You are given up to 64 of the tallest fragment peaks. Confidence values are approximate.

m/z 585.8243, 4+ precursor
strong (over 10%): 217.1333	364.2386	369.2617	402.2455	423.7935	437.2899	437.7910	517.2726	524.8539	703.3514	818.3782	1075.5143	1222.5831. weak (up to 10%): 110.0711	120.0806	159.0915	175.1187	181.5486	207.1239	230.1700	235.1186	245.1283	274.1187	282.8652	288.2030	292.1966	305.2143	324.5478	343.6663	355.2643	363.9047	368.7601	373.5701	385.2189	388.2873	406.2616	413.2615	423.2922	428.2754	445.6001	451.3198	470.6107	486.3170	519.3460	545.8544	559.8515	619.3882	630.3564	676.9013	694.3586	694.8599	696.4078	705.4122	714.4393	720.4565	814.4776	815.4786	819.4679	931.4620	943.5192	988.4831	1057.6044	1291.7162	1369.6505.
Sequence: [+304.2071]-K[+304.2071]HPFFSGIDWDNIR
Confidence in the match: 0.99
Modifications: a TMTpro tag on the N-terminus and a TMTpro tag on K1
Share of listed intensity explained: 67%
Cleavages seen: 13 of 13
Source protein: Serine/threonine-protein kinase MRCK alpha (Cdc42bpa, Q3UU96)
Protein positions: 339-352
Taxon: Mus musculus
Observed mass: 2339.268 Da
Order taken from the database: none
Marked peaks: 110.07 is H immonium; 120.08 is F immonium; 159.09 is W immonium; 175.12 is y1; 207.12 is internal-HP-CO; 217.13 is internal-PF-CO; 235.12 is internal-HP; 245.13 is internal-PF; 288.20 is y2; 292.20 is b2 3+; 305.21 is intact tag; 324.55 is b3 3+; 343.67 is y5-NH3 2+; 369.26 is b1 2+; 373.57 is b4 3+; 385.22 is y3-NH3; 402.25 is y3; 437.79 is b2 2+; 470.61 is b7 3+; 486.32 is b3 2+; 517.27 is y4; 559.85 is b4 2+; 676.90 is b6 2+; 696.41 is b7-H2O 2+; 703.35 is y5; 705.41 is b7 2+; 818.38 is y6; 819.47 is b9 2+; 931.46 is y7; 988.48 is y8; 1075.51 is y9; 1222.58 is y10; 1369.65 is y11

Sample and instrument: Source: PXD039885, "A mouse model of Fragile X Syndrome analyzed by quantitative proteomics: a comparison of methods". Sample species: Mus musculus. Digestion protease: trypsin. Fragmentation by HCD; spectra measured on Orbitrap Eclipse.